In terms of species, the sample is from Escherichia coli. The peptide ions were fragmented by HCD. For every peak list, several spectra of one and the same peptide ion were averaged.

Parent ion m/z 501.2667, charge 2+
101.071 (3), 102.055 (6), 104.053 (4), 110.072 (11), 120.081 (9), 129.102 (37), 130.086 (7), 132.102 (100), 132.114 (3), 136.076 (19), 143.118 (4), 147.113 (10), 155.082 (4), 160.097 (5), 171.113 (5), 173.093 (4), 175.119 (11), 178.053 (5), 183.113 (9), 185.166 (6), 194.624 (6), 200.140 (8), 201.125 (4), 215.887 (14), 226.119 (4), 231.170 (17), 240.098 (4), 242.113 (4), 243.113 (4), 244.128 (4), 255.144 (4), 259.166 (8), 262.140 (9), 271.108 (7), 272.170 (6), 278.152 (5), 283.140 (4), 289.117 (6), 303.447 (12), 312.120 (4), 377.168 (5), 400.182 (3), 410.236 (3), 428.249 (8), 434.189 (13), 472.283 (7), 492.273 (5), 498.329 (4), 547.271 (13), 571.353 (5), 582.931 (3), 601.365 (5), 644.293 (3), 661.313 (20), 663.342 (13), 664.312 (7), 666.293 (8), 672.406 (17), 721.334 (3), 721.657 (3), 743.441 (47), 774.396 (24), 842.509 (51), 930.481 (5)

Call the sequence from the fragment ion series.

The precursor at m/z 501.2667 with charge 2+ has a neutral mass of 1000.519 Da.

Reading the y ions from the C-terminus, with water plus a proton (19.018) as the start:
y2 262.140: +243.122 = a gap consistent with D + K, or R + S
y3 377.168: +115.028 = D
y4 434.189: +57.021 = G
y5 547.271: +113.082 = L/I
y6 661.313: +114.042 = N
y7 774.396: +113.083 = L/I
y ion 930.481: +156.085 = a gap consistent with R, or G + V
From the end of the y ladder to the whole peptide (MH+): 71.05 = A

These steps get as far as A[gap 156.085]LNLGD[gap 243.122], leaving the gaps open. Leu and Ile weigh the same, so both are written L.

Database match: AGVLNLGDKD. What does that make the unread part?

Gap 156.085 -> GV (156.090)
Gap 243.122 -> KD (243.122)
The whole peptide comes to 1000.519 Da, against 1000.519 measured.

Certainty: 99%
Peak identities: 101.07 a2; 200.14 a3; 244.13 y2-H2O; 262.14 y2; 377.17 y3; 434.19 y4; 547.27 y5; 644.29 y6-NH3; 661.31 y6; 774.40 y7; 930.48 y9